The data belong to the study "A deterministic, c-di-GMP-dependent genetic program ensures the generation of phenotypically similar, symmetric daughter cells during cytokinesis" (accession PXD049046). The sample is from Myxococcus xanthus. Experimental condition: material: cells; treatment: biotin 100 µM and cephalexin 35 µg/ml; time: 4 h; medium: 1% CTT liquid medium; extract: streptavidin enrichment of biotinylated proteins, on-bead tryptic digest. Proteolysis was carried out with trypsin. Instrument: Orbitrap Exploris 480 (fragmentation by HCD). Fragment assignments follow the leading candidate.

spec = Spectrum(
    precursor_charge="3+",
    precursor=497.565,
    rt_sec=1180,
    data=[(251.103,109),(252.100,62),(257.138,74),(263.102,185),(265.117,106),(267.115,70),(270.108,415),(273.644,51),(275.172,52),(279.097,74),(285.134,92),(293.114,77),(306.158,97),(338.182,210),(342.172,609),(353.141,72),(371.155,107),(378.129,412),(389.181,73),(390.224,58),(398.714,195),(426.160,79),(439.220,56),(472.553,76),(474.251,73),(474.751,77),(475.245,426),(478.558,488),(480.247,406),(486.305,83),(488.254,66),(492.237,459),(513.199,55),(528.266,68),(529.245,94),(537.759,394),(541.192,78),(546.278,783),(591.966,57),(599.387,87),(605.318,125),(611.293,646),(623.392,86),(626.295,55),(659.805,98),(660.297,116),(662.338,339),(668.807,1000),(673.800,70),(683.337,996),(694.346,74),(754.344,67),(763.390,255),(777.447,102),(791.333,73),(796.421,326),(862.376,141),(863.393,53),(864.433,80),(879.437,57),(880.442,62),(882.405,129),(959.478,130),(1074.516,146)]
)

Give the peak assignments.
y2 at 338.182 | y3 at 475.245 | y4 at 546.278 | y4 2+ at 273.644 | y5 at 683.337 | y5 2+ at 342.172 | y6 at 796.421 | y6 2+ at 398.714 | y7 at 959.478 | y7 2+ at 480.247 | y8 at 1074.516 | y8 2+ at 537.759 | y9 2+ at 611.293 | y10 2+ at 668.807 | y11 3+ at 478.558 | b3 at 270.108 | y4-H2O at 528.266 | y10-H2O 2+ at 659.805 | y10-NH3 2+ at 660.297 | b3-H2O at 252.100 | int(DY-CO) at 251.103 | int(DF) at 263.102 | int(DY) at 279.097 | int(DFD) at 378.129 | int(DFDY) at 541.192

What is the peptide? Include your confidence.
GPDFDYLHAHYR
Match confidence: high